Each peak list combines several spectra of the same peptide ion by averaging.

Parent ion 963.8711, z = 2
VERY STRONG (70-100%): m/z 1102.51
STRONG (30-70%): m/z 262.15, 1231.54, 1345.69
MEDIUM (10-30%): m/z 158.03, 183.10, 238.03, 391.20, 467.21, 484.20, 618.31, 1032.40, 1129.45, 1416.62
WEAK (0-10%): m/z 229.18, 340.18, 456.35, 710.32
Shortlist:
#1 NAQVANEAS(+79.97)DDDEPESR | toss-up, 50%
#2 NAQVANEASDDDEPES(+79.97)R | long shot, 35%
The doubt is over which residue is modified.
Labelled peaks under the best match: 158.03 a2 or y1-17, 262.15 y2, 391.20 y3, 456.35 a5, 467.21 b5-17, 484.20 b5, 710.32 b7-17, 1102.51 y10-98, 1129.45 y9, 1231.54 y11-98, 1345.69 y12-98, 1416.62 y13-98

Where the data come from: This one is from Zea mays. Tandem mass spectra were obtained by HCD. Fragment m/z values are accurate only to about 0.5.